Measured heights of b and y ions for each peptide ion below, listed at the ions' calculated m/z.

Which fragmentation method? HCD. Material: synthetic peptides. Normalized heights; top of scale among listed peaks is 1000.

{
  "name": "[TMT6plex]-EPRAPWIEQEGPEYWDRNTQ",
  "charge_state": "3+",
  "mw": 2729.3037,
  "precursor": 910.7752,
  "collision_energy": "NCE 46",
  "peaks": [[147.0764, 150, "y1"], [248.1241, 80, "y2"], [306.6870, 340, "b3++"], [342.2055, 40, "b4++"], [359.2128, 1000, "b1"], [362.1670, 40, "y3"], [390.7319, 80, "b5++"], [483.7716, 150, "b6++"], [518.2681, 410, "y4"], [540.3136, 100, "b7++"], [604.8349, 180, "b8++"], [612.3667, 110, "b3"], [633.2951, 80, "y5"], [668.8642, 90, "b9++"], [683.4038, 20, "b4"], [733.3855, 50, "b10++"], [761.8962, 70, "b11++"], [780.4565, 40, "b5"], [810.4226, 20, "b12++"], [819.3744, 90, "y6"], [966.5359, 60, "b6"], [982.4377, 90, "y7"], [1111.4803, 20, "y8"], [1208.6625, 40, "b8"], [1265.5546, 50, "y10"], [1394.5972, 20, "y11"]]
}

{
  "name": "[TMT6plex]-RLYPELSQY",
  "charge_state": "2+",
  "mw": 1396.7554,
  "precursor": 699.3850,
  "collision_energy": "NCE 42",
  "peaks": [[182.0812, 240, "y1"], [380.2394, 200, "b4++"], [386.2713, 390, "b1"], [444.7607, 850, "b5++"], [499.3554, 110, "b2"], [501.3027, 120, "b6++"], [544.8187, 90, "b7++"], [608.8480, 40, "b8++"], [662.4187, 240, "b3"], [759.4715, 50, "b4"], [888.5141, 1000, "b5"], [1001.5981, 70, "b6"], [1088.6301, 90, "b7"]]
}

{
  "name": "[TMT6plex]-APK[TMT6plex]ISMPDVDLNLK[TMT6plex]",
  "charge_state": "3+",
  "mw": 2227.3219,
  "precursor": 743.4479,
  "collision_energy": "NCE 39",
  "peaks": [[301.2073, 670, "b1"], [376.2757, 750, "y1"], [378.2626, 180, "b3++"], [398.2601, 20, "b2"], [434.8047, 250, "b4++"], [478.3207, 970, "b5++"], [489.3598, 410, "y2"], [543.8409, 610, "b6++"], [571.8346, 30, "y8++"], [592.3673, 30, "b7++"], [603.4027, 480, "y3"], [649.8808, 1000, "b8++"], [699.4150, 130, "b9++"], [716.4868, 520, "y4"], [755.5180, 70, "b3"], [756.9285, 740, "b10++"], [813.4705, 150, "b11++"], [831.5137, 270, "y5"], [868.6021, 60, "b4"], [870.4919, 140, "b12++"], [927.0340, 30, "b13++"], [930.5822, 270, "y6"], [955.6341, 100, "b5"], [964.5682, 240, "y13++"], [1045.6091, 60, "y7"], [1086.6746, 70, "b6"], [1142.6619, 300, "y8"], [1273.7024, 30, "y9"], [1360.7344, 50, "y10"]]
}

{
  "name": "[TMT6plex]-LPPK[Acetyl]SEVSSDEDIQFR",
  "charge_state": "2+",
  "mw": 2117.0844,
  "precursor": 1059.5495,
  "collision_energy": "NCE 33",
  "peaks": [[175.1190, 70, "y1"], [322.1874, 20, "y2"], [343.2543, 820, "b1"], [440.3070, 60, "b2"], [450.2459, 30, "y3"], [563.3300, 270, "y4"], [678.3569, 50, "y5"], [707.4653, 30, "b4"], [794.4974, 10, "b5"], [807.3995, 130, "y6"], [839.8996, 120, "y14++"], [888.4260, 1000, "y15++"], [922.4265, 10, "y7"], [923.5400, 20, "b6"], [1009.4585, 30, "y8"], [1022.6083, 20, "b7"], [1096.4906, 70, "y9"], [1195.5590, 50, "y10"], [1311.6993, 20, "b10"], [1324.6016, 30, "y11"], [1411.6335, 60, "y12"], [1555.7689, 30, "b12"], [1581.7391, 20, "y13"], [1678.7919, 30, "y14"], [1775.8446, 130, "y15"]]
}

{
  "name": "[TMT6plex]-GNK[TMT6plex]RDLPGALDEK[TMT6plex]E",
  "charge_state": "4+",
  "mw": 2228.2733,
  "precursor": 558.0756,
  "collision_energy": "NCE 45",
  "peaks": [[148.0604, 102, "y1"], [287.1917, 122, "b1"], [343.8784, 1000, "b5+++"], [379.7499, 184, "b3++"], [432.9311, 367, "b8+++"], [456.6102, 204, "b9+++"], [457.8004, 143, "b4++"], [494.3049, 143, "b10+++"], [505.3183, 877, "y2"], [515.3139, 796, "b5++"], [532.6472, 428, "b11+++"], [571.8560, 163, "b6++"], [575.6614, 82, "b12+++"], [634.3609, 633, "y3"], [648.8931, 714, "b8++"], [684.4116, 286, "b9++"], [740.9537, 122, "b10++"], [749.3879, 735, "y4"], [798.4671, 510, "b11++"], [862.4719, 184, "y5"]]
}

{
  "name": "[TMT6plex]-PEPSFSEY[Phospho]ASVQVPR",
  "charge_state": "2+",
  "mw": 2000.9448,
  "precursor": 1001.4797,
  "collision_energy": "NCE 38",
  "peaks": [[175.1190, 340, "y1"], [272.1717, 600, "y2"], [327.2230, 40, "b1"], [371.2401, 170, "y3"], [456.2656, 1000, "b2"], [499.2987, 140, "y4"], [553.3184, 40, "b3"], [598.3671, 70, "y5"], [640.3503, 120, "b4"], [685.3992, 50, "y6"], [756.4363, 70, "y7"], [787.4188, 130, "b5"], [874.4508, 100, "b6"], [999.4659, 50, "y8"], [1003.4934, 210, "b7"], [1215.5405, 100, "y10"], [1246.5231, 40, "b8"], [1317.5602, 40, "b9"], [1362.6090, 50, "y11"], [1546.6937, 250, "y13"], [1631.7192, 50, "b12"], [1730.7876, 50, "b13"], [1827.8403, 60, "b14"]]
}

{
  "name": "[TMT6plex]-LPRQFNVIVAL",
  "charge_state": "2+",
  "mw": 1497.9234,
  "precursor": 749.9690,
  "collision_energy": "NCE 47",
  "peaks": [[132.1019, 170, "y1"], [203.1390, 120, "y2"], [343.2543, 550, "b1"], [436.2712, 100, "b5++"], [440.3070, 20, "b2"], [493.2927, 1000, "b6++"], [542.8269, 270, "b7++"], [596.4081, 90, "b3"], [599.3689, 80, "b8++"], [871.5352, 20, "b5"], [985.5781, 300, "b6"], [1084.6465, 100, "b7"], [1156.6837, 30, "y10"], [1197.7306, 20, "b8"]]
}

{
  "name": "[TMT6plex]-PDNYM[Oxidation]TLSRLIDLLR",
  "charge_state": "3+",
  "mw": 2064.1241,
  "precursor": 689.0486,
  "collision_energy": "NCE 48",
  "peaks": [[175.1190, 1000, "y1"], [288.2030, 80, "y2"], [401.2871, 770, "y3"], [442.2499, 440, "b2"], [449.7953, 60, "y7++"], [493.3113, 20, "y8++"], [516.3140, 100, "y4"], [549.8533, 190, "y9++"], [556.2928, 360, "b3"], [629.3981, 100, "y5"], [719.3562, 140, "b4"], [742.4822, 100, "y6"]]
}

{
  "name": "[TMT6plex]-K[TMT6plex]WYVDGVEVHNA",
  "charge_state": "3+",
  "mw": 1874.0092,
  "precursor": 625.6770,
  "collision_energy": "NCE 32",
  "peaks": [[204.0979, 60, "y2"], [294.2177, 30, "b1++"], [341.1568, 120, "y3"], [387.2574, 60, "b2++"], [440.2252, 30, "y4"], [468.7890, 80, "b3++"], [518.3232, 40, "b4++"], [575.8367, 330, "b5++"], [587.4281, 20, "b1"], [604.3474, 290, "b6++"], [653.8817, 310, "b7++"], [718.4030, 1000, "b8++"], [767.9371, 350, "b9++"], [836.4666, 20, "b10++"], [1150.6661, 10, "b5"], [1435.7986, 30, "b8"]]
}

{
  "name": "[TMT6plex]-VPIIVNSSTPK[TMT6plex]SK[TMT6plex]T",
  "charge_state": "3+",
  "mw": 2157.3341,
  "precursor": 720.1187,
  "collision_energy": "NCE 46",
  "peaks": [[329.2386, 1000, "b1"], [426.2914, 90, "b2"], [477.3234, 60, "y2"], [509.8367, 110, "y5++"], [539.3754, 230, "b3"], [560.3605, 20, "y6++"], [564.3555, 100, "y3"], [603.8765, 10, "y7++"], [647.3926, 10, "y8++"], [652.4595, 140, "b4"], [704.4140, 20, "y9++"], [751.5280, 40, "b5"], [753.9482, 20, "y10++"], [810.4902, 10, "y11++"], [865.5709, 20, "b6"], [915.5587, 10, "y13++"], [921.6133, 20, "y4"], [1018.6661, 130, "y5"], [1119.7137, 10, "y6"], [1206.7458, 10, "y7"], [1293.7778, 10, "y8"], [1407.8208, 10, "y9"]]
}

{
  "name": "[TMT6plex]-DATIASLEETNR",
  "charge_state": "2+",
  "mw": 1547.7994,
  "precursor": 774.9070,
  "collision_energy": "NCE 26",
  "peaks": [[175.1190, 440, "y1"], [345.1971, 840, "b1"], [390.2096, 810, "y3"], [416.2343, 430, "b2"], [517.2819, 560, "b3"], [519.2521, 790, "y4"], [630.3660, 720, "b4"], [648.2947, 130, "y5"], [701.4031, 660, "b5"], [761.3788, 150, "y6"], [788.4351, 240, "b6"], [848.4108, 430, "y7"], [901.5192, 350, "b7"], [919.4479, 610, "y8"], [1030.5618, 1000, "b8"], [1032.5320, 360, "y9"], [1133.5797, 410, "y10"], [1159.6044, 700, "b9"], [1204.6168, 800, "y11"], [1374.6949, 170, "b11"]]
}

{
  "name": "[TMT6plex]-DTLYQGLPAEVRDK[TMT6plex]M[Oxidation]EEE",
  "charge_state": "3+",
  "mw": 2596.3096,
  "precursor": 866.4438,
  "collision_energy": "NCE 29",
  "peaks": [[148.0604, 60, "y1"], [345.1971, 1000, "b1"], [446.2448, 330, "b2"], [559.3289, 660, "b3"], [640.8214, 650, "y8++"], [722.3922, 510, "b4"], [786.9328, 130, "b12++"], [789.3876, 240, "y11++"], [844.4463, 1000, "b13++"], [850.4508, 450, "b5"], [874.4403, 120, "y13++"], [907.4723, 750, "b6"], [910.4389, 200, "y5"], [938.4696, 80, "y14++"], [1020.0013, 150, "y15++"], [1020.5563, 700, "b7"], [1076.5433, 60, "y16++"], [1127.0671, 150, "y17++"], [1181.5670, 70, "y7"], [1317.6888, 160, "b10"]]
}

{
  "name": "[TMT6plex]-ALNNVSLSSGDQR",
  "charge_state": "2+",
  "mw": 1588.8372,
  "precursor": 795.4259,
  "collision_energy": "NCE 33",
  "peaks": [[175.1190, 70, "y1"], [301.2073, 160, "b1"], [303.1775, 1000, "y2"], [414.2914, 90, "b2"], [475.2259, 10, "y4"], [528.3343, 60, "b3"], [562.2579, 10, "y5"], [642.3773, 100, "b4"], [649.2900, 30, "y6"], [741.4457, 100, "b5"], [762.3741, 20, "y7"], [828.4777, 70, "b6"], [849.4061, 60, "y8"], [941.5618, 40, "b7"], [948.4745, 20, "y9"], [1028.5938, 20, "b8"], [1062.5175, 20, "y10"], [1176.5603, 40, "y11"], [1287.6742, 150, "b11"], [1289.6444, 30, "y12"], [1415.7328, 10, "b12"]]
}